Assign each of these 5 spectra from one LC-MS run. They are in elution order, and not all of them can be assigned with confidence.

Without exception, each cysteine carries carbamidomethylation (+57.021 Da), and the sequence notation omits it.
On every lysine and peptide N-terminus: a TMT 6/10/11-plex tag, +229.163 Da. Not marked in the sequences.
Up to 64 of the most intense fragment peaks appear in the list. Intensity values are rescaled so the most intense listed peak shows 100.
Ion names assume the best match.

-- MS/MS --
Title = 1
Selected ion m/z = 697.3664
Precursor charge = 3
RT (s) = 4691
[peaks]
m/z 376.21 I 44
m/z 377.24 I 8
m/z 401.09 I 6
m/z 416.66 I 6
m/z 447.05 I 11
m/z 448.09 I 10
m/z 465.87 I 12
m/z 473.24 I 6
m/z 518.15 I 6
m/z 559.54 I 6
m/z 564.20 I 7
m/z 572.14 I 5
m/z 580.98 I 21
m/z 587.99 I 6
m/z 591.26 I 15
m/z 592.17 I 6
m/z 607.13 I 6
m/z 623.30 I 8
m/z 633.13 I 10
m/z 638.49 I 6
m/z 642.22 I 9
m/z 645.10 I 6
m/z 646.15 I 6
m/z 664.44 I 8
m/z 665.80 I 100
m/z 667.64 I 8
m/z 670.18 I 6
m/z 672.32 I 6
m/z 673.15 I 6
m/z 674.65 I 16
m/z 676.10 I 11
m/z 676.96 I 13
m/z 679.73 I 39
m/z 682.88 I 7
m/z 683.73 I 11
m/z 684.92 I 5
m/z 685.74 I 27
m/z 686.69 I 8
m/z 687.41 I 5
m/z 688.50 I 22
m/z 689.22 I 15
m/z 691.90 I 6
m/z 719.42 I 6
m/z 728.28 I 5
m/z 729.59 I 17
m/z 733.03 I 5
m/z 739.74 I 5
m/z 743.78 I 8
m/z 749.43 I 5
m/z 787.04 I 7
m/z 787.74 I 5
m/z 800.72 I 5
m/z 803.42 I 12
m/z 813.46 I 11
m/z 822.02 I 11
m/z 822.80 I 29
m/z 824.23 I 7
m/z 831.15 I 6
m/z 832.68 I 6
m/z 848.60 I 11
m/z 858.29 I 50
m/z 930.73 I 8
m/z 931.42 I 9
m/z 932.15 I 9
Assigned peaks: 376.21 -> y1, 377.24 -> y1 M+1, 447.05 -> y2 or a3, 633.13 -> y4, 822.02 -> b16^2, 831.15 -> b7, 858.29 -> y7
Putative IDs:
1. TSGADGLVGEDGPADAAK via the M+1 peak (99%)

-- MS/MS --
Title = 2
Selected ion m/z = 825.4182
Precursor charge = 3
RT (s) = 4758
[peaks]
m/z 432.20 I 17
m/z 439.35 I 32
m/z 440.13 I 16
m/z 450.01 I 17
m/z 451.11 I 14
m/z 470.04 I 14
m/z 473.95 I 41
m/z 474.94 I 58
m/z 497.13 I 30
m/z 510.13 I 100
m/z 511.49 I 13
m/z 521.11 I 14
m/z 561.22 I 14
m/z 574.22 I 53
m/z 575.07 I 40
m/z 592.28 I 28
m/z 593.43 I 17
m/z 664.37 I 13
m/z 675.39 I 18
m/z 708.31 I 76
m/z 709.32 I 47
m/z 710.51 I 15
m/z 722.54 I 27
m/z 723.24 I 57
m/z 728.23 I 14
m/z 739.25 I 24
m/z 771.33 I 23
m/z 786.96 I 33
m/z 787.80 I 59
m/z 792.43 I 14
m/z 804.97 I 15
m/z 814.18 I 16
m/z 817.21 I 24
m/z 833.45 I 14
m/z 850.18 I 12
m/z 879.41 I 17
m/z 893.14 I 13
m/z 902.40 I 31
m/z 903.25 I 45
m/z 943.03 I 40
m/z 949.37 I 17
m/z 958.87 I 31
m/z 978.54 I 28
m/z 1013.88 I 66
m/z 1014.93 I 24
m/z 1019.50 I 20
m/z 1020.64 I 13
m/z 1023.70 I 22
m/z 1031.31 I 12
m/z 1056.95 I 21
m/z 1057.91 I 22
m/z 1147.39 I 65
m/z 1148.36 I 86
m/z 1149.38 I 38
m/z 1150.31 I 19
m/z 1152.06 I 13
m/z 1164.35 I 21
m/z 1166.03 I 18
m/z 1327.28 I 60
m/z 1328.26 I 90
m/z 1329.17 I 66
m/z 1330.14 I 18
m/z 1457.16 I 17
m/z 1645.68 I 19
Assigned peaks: 450.01 -> y4, 521.11 -> y5, 592.28 -> y6, 708.31 -> b6, 722.54 -> b14^2, 786.96 -> b15^2, 902.40 -> y10, 1031.31 -> y11, 1056.95 -> b22^2, 1147.39 -> b11, 1164.35 -> b24^2, 1327.28 -> y14
Putative IDs:
1. APAPAAPAAAEPQAEAPAAAASSEQ (90%)

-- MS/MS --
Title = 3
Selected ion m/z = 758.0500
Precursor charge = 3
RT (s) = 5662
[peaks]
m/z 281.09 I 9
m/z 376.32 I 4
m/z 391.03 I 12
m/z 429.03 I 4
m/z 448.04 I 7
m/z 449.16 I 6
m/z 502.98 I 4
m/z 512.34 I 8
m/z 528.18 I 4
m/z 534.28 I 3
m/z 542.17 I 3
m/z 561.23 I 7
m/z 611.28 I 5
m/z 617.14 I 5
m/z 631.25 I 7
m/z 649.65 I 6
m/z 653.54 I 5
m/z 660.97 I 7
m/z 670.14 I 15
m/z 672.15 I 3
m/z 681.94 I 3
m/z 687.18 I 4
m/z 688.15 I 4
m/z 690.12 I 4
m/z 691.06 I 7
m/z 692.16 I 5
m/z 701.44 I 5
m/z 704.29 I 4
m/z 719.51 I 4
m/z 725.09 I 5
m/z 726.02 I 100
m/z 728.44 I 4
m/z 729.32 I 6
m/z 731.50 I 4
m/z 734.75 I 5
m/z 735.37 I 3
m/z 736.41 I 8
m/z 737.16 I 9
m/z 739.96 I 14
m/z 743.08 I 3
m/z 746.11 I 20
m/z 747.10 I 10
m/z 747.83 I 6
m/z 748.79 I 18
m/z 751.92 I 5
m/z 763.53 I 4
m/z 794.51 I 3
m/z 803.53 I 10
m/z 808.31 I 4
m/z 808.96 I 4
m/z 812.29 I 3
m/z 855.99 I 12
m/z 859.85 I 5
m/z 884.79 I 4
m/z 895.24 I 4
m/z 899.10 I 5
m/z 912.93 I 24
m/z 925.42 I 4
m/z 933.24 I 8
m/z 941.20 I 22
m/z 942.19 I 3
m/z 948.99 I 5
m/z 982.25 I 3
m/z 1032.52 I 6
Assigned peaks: 281.09 -> y5^2, 391.03 -> y3, 448.04 -> y4, 561.23 -> y5, 670.14 -> b12^2, 672.15 -> y6-18, 690.12 -> y6, 808.31 -> b6, 855.99 -> b16^2, 895.24 -> b7, 912.93 -> b17^2, 933.24 -> y9, 941.20 -> b18^2
Putative IDs:
1. SSPPPLSGASEVDAGELGSER via the M+1 peak (90%)

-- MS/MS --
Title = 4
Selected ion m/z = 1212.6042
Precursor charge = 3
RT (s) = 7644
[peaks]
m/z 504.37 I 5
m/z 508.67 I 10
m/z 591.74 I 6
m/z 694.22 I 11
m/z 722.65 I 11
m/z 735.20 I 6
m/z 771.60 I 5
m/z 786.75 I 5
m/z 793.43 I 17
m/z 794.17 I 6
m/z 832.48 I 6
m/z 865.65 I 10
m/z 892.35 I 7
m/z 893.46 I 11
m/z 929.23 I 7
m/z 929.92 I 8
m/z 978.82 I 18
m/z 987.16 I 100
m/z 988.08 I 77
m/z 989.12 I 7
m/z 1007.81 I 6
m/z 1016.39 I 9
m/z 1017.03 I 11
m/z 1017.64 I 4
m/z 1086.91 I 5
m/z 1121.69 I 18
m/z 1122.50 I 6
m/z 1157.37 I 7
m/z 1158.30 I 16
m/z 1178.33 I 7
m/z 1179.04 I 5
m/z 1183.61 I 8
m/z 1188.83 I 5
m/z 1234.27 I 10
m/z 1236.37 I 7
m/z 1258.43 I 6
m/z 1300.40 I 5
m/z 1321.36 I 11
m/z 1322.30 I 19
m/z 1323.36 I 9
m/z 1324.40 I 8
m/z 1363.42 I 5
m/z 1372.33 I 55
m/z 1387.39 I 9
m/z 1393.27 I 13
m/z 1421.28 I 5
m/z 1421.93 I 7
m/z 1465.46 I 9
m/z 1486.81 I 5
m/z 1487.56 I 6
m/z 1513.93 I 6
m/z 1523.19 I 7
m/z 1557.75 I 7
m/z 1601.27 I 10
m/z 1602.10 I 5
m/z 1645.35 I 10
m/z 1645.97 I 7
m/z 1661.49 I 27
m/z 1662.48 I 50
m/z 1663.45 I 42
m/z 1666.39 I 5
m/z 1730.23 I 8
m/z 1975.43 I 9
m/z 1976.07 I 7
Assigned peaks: 508.67 -> b7^2, 694.22 -> b10^2, 793.43 -> y5, 892.35 -> y6, 929.23 -> b14^2, 987.16 -> b15^2, 1016.39 -> b7, 1017.03 -> y18^2, 1121.69 -> b18^2, 1234.27 -> y10, 1258.43 -> b9, 1300.40 -> y23-18^2, 1321.36 -> y11, 1487.56 -> b11, 1645.35 -> y29^2, 1661.49 -> y15
Putative IDs:
1. DRPSESDELQTIQEDPTAASGGLDVMASQK via the M+2 peak (55%)
2. DRPSESDELQ[Deamidated]TIQEDPTAASGGLDVMASQK via the M+1 peak (35%)
3. DRPSESDELQTIQ[Deamidated]EDPTAASGGLDVMASQK via the M+1 peak (10%)
The extra dalton could be deamidation or an isotope peak.

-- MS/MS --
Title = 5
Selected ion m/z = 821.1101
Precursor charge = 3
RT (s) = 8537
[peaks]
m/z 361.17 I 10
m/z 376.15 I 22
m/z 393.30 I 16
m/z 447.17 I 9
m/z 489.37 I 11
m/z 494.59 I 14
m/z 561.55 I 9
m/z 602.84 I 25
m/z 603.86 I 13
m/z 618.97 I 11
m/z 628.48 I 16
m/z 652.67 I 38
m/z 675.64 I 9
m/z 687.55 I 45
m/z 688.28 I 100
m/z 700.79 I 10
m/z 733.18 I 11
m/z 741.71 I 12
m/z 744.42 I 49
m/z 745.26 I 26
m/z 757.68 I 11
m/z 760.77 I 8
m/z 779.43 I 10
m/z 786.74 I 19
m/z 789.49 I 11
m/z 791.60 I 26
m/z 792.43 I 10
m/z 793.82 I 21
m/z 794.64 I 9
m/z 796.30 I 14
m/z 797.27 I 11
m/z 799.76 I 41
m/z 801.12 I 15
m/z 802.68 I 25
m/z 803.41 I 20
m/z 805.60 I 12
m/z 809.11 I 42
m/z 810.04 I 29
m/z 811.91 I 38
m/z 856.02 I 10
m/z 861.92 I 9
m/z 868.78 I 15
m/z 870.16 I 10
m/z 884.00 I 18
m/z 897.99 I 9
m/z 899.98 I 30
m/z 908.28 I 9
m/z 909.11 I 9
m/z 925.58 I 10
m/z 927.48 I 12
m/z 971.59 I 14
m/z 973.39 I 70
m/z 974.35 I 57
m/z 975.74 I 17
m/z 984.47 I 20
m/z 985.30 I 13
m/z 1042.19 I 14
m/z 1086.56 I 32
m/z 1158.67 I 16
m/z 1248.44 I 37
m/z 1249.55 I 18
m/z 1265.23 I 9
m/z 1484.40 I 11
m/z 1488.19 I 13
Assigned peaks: 376.15 -> y1, 489.37 -> y2, 602.84 -> b10^2, 652.67 -> b11^2, 688.28 -> b12^2, 744.42 -> b13^2, 799.76 -> y13^2, 973.39 -> y6, 1086.56 -> y7
Putative IDs:
1. LTESSDEAAAVALPEEELK via the M+1 peak (70%)

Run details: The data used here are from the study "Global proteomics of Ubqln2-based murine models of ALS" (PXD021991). Organisms in this study: Homo sapiens and Mus musculus. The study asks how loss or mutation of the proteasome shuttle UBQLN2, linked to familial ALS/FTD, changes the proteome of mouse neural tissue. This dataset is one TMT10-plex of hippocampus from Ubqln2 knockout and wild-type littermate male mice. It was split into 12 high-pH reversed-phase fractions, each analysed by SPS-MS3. Experimental condition: material: hippocampus; tmt channels: Ubqln2 knockout and wild type littermates mixed; method: TMT10-plex SPS-MS3, Orbitrap Fusion; fraction: 6. Cleaved with trypsin. MS/MS fragmentation: CID. Fragments were measured at unit resolution, so match them within 0.5 m/z.